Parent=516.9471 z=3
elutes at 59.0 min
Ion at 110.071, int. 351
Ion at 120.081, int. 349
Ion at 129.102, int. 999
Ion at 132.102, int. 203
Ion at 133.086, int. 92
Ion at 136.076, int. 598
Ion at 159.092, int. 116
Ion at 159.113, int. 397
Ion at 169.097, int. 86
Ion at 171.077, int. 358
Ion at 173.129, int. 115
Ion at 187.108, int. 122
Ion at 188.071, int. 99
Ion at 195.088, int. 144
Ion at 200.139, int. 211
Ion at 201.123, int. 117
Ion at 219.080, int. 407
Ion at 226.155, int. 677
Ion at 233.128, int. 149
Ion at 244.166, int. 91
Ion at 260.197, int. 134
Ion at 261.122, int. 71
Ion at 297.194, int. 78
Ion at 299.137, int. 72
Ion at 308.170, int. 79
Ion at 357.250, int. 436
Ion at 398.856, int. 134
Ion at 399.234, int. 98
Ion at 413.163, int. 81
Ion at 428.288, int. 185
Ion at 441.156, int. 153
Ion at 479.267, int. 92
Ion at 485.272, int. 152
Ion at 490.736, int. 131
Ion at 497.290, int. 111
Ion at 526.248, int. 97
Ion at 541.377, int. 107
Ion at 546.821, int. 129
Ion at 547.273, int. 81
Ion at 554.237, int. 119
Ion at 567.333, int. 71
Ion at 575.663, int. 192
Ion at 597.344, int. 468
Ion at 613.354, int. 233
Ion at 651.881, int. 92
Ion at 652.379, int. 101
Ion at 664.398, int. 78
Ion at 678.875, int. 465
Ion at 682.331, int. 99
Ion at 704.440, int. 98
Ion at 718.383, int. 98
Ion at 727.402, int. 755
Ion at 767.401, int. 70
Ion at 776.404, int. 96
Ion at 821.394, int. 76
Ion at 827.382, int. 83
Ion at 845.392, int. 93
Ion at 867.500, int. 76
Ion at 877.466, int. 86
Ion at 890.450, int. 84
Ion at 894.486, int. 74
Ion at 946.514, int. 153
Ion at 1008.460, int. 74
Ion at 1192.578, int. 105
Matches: {"DMGHLKYYLAPKI": "99%"}
Formula: C73H113N17O18S
Monoisotopic mass: 1547.8170 Da
Mass error: +1.6 ppm
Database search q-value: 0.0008
Source protein: Proliferating cell nuclear antigen (PCNA, P12004)
Residues: 243-255
Species: Homo sapiens
Neutral mass: 1547.819 Da
Residues whose order the peaks leave open: D1-M2, G3-H4
Fragment matches: y1 at 132.102, y2 at 260.197, y3 at 357.250, y4 at 428.288, y5 at 541.377, y6 at 704.440, y7 at 867.500, y11^2+ at 651.881, b4 at 441.156, b5 at 554.237, b6 at 682.331, b7 at 845.392, b8 at 1008.460, b10 at 1192.578, b7-H2O at 827.382, a2 at 219.080, a4 at 413.163, a5 at 526.248, int(APK) at 297.194, int(GHL) at 308.170, immonium H at 110.071, immonium Y at 136.076, y11^2+ 13C at 652.379

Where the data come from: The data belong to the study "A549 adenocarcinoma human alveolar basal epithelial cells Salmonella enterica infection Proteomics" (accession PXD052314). Species listed for the study: Escherichia coli and Homo sapiens. Sample conditions: strain: A549; material: cells. Protease treatment was omitted before the peptides were measured. Note that the data were acquired on Orbitrap Exploris 480 with HCD fragmentation.